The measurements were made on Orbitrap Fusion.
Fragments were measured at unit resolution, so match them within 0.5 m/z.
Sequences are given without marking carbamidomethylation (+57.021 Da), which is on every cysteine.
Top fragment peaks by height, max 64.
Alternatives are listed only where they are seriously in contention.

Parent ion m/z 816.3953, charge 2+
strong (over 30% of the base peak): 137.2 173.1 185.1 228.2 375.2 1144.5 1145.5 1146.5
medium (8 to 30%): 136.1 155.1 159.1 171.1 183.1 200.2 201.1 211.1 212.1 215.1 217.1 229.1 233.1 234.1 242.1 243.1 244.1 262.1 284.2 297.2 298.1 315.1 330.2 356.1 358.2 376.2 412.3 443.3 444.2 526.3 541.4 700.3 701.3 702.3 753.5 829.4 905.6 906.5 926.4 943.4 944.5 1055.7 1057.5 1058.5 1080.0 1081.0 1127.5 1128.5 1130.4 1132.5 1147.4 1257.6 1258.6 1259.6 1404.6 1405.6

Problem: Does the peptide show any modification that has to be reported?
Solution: Yes. Present: a heavy SILAC label on R13.

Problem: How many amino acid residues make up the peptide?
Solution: Residue count: 13.

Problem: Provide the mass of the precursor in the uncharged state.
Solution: The neutral mass is 1630.776 Da, from (m/z − 1.00728) × 2.

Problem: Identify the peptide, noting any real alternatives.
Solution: INFLSNNQCENIR[Label:13C(6)15N(4)]
Estimated probability: 0.99

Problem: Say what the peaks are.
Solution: 185.1: y1; 298.1: y2; 412.3: y3; 541.4: y4; 701.3: y5; 829.4: y6; 943.4: y7; 1057.5: y8; 1144.5: y9; 1257.6: y10; 1404.6: y11; 228.2: b2; 375.2: b3; 926.4: y7-NH3; 1127.5: y9-NH3; 211.1: b2-NH3; 358.2: b3-NH3; 200.2: a2; 376.2: b3 13C; 702.3: y5 13C; 1058.5: y8 13C; 1128.5: y9-NH3 13C; 1145.5: y9 13C

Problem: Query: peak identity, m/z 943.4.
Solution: m/z 943.4 = y7; the last 7 residues (NQCENIR), charge 1+.

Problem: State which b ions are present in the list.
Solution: b2 and b3.